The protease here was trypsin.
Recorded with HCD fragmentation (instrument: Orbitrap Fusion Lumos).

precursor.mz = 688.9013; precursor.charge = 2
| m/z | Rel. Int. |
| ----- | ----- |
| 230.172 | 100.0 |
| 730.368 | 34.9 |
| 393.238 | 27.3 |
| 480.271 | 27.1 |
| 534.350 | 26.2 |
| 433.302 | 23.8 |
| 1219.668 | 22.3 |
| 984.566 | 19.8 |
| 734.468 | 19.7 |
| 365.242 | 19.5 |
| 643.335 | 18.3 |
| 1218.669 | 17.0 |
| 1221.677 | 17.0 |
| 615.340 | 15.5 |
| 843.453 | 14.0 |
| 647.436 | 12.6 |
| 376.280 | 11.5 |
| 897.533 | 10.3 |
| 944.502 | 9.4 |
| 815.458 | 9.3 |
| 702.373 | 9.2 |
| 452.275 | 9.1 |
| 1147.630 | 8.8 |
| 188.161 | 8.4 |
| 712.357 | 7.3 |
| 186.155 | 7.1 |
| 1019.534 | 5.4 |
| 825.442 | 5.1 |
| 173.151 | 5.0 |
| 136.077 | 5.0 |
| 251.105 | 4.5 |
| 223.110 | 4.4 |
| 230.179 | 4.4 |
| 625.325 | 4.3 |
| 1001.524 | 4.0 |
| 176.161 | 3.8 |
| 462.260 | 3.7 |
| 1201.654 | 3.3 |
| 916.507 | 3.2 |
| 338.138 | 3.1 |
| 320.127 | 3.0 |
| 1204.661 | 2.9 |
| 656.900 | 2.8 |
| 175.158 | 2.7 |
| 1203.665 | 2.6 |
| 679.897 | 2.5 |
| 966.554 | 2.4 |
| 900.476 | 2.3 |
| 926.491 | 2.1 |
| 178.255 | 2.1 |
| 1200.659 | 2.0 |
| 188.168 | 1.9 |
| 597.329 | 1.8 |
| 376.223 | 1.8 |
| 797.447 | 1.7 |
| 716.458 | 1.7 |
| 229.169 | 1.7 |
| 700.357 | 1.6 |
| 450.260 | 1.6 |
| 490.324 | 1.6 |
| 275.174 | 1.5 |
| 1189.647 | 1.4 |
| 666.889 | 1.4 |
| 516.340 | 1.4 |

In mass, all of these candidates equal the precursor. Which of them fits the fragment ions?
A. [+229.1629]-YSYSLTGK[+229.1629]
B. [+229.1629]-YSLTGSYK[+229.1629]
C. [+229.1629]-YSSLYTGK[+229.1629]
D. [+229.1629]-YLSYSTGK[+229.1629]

Which one? A, [+229.1629]-YSYSLTGK[+229.1629].

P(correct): 0.99
Labelled peaks: 136.077 = Y immonium | 223.110 = internal SY-28 | 230.172 = whole tag | 251.105 = internal SY | 320.127 = internal SYS-18 | 338.138 = internal SYS | 365.242 = a1 | 376.280 = y1 | 393.238 = b1 | 433.302 = y2 | 452.275 = a2 | 462.260 = b2-18 | 480.271 = b2 | 516.340 = y3-18 | 534.350 = y3 | 615.340 = a3 | 625.325 = b3-18 | 643.335 = b3 | 647.436 = y4 | 679.897 = prec-18^2+ | 702.373 = a4 | 712.357 = b4-18 | 716.458 = y5-18 | 730.368 = b4 | 734.468 = y5 | 815.458 = a5 | 825.442 = b5-18 | 843.453 = b5 | 897.533 = y6 | 916.507 = a6 | 926.491 = b6-18 | 944.502 = b6 | 966.554 = y7-18 | 984.566 = y7 | 1001.524 = b7